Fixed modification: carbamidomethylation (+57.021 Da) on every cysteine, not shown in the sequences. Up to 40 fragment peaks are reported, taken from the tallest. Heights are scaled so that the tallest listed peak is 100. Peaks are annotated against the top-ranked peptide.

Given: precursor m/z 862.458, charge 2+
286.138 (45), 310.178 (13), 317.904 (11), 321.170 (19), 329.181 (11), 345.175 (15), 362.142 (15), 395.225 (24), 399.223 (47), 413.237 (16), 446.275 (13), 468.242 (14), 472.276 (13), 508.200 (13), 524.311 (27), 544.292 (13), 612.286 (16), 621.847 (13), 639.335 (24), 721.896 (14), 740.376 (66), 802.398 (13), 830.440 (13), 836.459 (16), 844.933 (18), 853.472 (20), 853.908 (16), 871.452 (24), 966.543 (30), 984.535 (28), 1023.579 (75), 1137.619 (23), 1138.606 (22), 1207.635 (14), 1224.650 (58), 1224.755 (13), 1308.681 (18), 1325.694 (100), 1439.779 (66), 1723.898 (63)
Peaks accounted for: 310.18 y(2), 524.31 y(3), 639.34 y(4), 740.38 y(5), 853.47 y(6), 966.54 y(7), 1023.58 y(8), 1137.62 y(9), 1224.65 y(10), 1325.69 y(11), 286.14 b(3), 399.22 b(4), 871.45 b(9), 984.54 b(10), 1207.64 y(10)-17, 1308.68 y(11)-17
What it could be:
1. DAVITSNGLLTDK[hydroxyisobutyryl]YK 90%
Modifications: hydroxyisobutyrylation on K13
Calculated mass: 1722.9040 Da
Bonds covered: 11 of 14
From protein: Alpha-aminoadipic semialdehyde synthase, mitochondrial (Aass, Q99K67)
Location: 446-460
Protein's organism: Mus musculus

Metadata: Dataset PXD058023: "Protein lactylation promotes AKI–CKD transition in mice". Taxon: Mus musculus. Sample details: material: kidney. Digested with trypsin. Data acquired on timsTOF Pro. Fragment m/z values are singly charged equivalents where a charge could be assigned, and as recorded otherwise.